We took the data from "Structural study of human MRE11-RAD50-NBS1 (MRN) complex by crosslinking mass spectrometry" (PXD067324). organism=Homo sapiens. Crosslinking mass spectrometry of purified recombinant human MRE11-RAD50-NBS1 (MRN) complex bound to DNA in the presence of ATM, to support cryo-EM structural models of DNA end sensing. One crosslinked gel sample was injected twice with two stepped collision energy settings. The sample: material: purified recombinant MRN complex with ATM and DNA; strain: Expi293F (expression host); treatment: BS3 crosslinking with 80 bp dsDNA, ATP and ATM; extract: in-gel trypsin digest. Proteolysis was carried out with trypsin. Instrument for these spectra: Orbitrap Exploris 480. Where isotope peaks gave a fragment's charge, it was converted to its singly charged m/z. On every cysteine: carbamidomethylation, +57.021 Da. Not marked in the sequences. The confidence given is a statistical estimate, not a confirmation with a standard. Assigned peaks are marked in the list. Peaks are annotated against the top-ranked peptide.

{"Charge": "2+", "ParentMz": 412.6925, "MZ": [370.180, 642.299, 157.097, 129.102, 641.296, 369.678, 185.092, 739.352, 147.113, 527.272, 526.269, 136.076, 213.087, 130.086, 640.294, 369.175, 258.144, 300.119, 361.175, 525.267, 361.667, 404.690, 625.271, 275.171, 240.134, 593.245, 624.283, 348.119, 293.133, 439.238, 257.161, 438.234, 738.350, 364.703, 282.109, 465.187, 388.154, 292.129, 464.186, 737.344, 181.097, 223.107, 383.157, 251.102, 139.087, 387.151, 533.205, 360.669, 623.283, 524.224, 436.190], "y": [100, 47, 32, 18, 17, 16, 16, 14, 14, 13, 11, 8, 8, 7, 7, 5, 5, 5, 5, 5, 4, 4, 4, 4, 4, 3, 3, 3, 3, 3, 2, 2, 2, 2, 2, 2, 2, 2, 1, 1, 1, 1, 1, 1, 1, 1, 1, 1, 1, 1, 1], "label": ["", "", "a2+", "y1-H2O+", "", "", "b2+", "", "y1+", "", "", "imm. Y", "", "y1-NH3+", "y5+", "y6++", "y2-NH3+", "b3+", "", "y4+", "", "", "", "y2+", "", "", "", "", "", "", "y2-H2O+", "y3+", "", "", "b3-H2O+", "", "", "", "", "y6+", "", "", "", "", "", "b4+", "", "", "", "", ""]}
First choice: SPDSYQK
Confidence: confident
Calculated mass: 823.3712 Da; Mass error: -0.9 ppm; Bonds covered: 6 of 6; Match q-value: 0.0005; Taxon: Homo sapiens; Order taken from the database: none